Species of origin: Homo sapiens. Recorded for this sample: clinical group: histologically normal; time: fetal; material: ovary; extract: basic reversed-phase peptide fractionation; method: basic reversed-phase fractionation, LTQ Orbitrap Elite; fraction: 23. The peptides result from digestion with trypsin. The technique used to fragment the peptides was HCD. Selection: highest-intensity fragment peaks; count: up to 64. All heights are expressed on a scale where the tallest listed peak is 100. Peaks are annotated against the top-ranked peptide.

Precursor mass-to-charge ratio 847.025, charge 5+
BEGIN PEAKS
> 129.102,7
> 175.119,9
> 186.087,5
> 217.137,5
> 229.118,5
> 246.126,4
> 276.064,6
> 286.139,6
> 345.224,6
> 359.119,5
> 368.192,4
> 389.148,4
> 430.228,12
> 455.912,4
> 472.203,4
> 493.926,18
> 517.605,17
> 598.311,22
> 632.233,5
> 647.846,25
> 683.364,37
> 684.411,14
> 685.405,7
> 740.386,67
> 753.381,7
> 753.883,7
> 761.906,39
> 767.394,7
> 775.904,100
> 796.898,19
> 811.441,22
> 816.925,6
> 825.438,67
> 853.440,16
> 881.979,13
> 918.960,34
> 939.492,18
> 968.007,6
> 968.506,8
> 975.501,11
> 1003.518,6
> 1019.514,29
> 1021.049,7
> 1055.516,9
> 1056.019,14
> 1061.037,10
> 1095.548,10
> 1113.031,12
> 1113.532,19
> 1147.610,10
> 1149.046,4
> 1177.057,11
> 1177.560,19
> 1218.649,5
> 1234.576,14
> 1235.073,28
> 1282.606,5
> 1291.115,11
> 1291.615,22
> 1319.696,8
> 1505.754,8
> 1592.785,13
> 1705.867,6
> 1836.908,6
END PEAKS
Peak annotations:
175.119 → y1
345.224 → y3
1019.514 → y9
1147.610 → y10
1218.649 → y11
1319.696 → y12
1505.754 → y14
753.381 → y14++
1592.785 → y15
796.898 → y15++
1705.867 → y16
853.440 → y16++
1836.908 → y17
918.960 → y17++
975.501 → y18++
1055.516 → y19++
1113.031 → y20++
1177.057 → y22++
1234.576 → y23++
1291.115 → y24++
598.311 → b11++
647.846 → b12++
683.364 → b13++
455.912 → b13+++
740.386 → b14++
493.926 → b14+++
775.904 → b15++
517.605 → b15+++
825.438 → b16++
881.979 → b17++
939.492 → b18++
968.007 → b19++
1003.518 → b20++
1061.037 → b21++
1282.606 → y24-NH3++
767.394 → b15-NH3++
816.925 → b16-NH3++
186.087 → int(AN)
229.118 → int(LD)
276.064 → int(DC[Carbamidomethyl])
286.139 → int(DVA)
359.119 → int(DGAD)
389.148 → int(DC[Carbamidomethyl]I)
430.228 → int(ETAK)
753.883 → y14++ isotope
968.506 → b19++ isotope
1056.019 → y19++ isotope
1113.532 → y20++ isotope
1177.560 → y22++ isotope
1235.073 → y23++ isotope
1291.615 → y24++ isotope
Suggested sequence: KPRPTRAEGSDVANAVLDGADC[Carbamidomethyl]IMLSGETAKGDYPLEAVR as its M+1 isotope
How sure: 90%
Competing matches: none close
Modifications: carbamidomethylation on C22
Share of listed intensity explained: 86%
Organism: Homo sapiens
Observed mass: 4230.089 Da (M+1 peak)
Order taken from the database: K1-D11, G27-E28, G32-E37, A38-V39